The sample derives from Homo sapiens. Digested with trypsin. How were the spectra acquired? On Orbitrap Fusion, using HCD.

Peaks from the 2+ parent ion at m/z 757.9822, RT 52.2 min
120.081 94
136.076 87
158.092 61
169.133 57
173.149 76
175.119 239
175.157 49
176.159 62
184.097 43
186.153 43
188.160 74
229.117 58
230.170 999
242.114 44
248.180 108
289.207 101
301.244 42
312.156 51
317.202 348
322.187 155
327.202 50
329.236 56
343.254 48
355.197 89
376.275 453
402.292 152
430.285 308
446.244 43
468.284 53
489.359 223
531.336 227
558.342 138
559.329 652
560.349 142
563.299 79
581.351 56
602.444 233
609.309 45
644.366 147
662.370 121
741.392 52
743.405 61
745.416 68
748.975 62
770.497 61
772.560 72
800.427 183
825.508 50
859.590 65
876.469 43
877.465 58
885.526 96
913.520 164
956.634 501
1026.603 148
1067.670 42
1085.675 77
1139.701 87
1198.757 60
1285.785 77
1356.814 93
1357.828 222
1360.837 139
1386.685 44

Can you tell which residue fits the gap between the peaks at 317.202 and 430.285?
Gap of 113.083 observed, consistent with residue mass 113.084 for leucine or isoleucine (L/I).

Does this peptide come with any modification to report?
Yes, the peptide bears a TMT 6/10/11-plex tag on the N-terminus and a TMT 6/10/11-plex tag on K10.

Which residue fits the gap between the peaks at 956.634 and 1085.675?
Observed 129.041, residue mass 129.043, matched to glutamate (E).

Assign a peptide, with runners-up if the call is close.
- (tmt)-SLEPSGILLK(tmt): secure, 99%

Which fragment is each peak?
230.17	intact tag
242.11	int PSG
289.21	a1
317.20	b1
355.20	int PSGI
376.28	y1
402.29	a2
430.29	b2
468.28	int PSGIL
489.36	y2
531.34	a3
559.33	b3
602.44	y3
748.98	precursor-H2O^2+
800.43	b6
885.53	a7
913.52	b7
956.63	y7
1026.60	b8
1067.67	y8-H2O
1085.68	y8
1198.76	y9

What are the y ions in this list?
y1, y2, y3, y7, y8 and y9.

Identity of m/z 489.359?
The ion y2 gives the peak at m/z 489.359; it corresponds to the last 2 residues (LK), charge 1+.